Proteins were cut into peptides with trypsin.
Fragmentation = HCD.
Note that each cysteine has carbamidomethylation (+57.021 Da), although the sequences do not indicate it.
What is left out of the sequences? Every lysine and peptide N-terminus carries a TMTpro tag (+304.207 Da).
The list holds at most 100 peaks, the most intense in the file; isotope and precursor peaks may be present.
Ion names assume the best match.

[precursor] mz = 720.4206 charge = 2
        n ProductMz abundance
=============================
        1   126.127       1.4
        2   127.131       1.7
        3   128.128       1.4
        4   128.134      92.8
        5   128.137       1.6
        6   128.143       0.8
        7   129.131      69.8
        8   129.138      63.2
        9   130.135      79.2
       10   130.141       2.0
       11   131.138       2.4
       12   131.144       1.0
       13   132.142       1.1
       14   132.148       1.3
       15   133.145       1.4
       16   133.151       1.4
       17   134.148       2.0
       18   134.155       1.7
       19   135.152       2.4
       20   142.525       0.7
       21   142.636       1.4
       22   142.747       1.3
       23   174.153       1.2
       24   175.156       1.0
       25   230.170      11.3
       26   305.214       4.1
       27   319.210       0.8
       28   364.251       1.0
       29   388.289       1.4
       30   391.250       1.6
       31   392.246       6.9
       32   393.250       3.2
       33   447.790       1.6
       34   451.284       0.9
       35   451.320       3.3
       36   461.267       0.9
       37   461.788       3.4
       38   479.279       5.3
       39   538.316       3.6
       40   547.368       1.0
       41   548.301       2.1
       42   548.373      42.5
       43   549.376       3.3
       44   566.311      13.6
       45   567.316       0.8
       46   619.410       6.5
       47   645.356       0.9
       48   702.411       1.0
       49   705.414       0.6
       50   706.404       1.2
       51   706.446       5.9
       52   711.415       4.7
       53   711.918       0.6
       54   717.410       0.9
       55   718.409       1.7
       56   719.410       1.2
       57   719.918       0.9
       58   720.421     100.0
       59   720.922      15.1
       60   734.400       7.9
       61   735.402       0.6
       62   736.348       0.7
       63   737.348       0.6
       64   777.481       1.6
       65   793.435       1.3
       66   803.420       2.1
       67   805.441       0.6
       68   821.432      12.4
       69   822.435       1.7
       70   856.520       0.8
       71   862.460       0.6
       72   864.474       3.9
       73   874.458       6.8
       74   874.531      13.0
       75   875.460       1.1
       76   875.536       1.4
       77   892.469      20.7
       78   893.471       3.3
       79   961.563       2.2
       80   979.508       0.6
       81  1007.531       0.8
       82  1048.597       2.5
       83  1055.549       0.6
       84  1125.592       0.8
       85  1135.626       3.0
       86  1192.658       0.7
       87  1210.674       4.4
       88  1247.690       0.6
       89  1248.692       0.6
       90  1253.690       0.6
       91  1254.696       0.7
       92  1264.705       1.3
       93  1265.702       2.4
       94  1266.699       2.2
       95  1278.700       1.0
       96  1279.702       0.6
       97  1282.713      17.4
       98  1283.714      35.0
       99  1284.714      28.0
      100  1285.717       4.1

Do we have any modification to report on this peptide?
No modifications to list.

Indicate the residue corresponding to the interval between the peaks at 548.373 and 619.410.
gap=71.037; residue=alanine (A); residue mass=71.037

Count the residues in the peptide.
Its length is 9 residues.

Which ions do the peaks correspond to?
y1+ +K 451.320 | y2+ +P 548.373 | y3+ +A 619.410 | y4+ +S 706.446 | y5+ +A 777.481 | y6+ +P 874.531 | y7+ +S 961.563 | y8+ +S 1048.597 | b1+ +S 392.246 | b2+ +S 479.279 | b3+ +S 566.311 | b5+ +PA 734.400 | b6+ +S 821.432 | b7+ +A 892.469 | y6-H2O+ 856.520 | b2-H2O+ 461.267 | b3-H2O+ 548.301 | b4-H2O+ 645.356 | b6-H2O+ 803.420 | b7-H2O+ 874.458 | a1+ 364.251 | a2+ 451.284 | a3+ 538.316 | a5+ 706.404 | a6+ 793.435 | a7+ 864.474 | precursor-H2O++ 711.415 | precursor++ 720.421 | intact tag 305.214 | reporter 126.127 | reporter 127.131 | reporter 128.128 | reporter 128.134 | reporter 128.137 | reporter 128.143 | reporter 129.131 | reporter 129.138 | reporter 130.135 | reporter 130.141 | reporter 131.138 | reporter 131.144 | reporter 132.142 | reporter 132.148 | reporter 133.145 | reporter 133.151 | reporter 134.148 | reporter 134.155 | reporter 135.152 | b1+ iso1 393.250 | y2+ iso1 549.376 | b3+ iso1 567.316 | precursor-H2O++ iso1 711.918 | precursor++ iso1 720.922 | b5+ iso1 735.402 | b6+ iso1 822.435 | b7-H2O+ iso1 875.460 | y6+ iso1 875.536 | b7+ iso1 893.471

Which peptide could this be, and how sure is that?
SSSPASAPK
Estimated confidence: 0.99

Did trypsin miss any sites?
No missed cleavages.

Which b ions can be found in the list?
b1, b2, b3, b5, b6 and b7.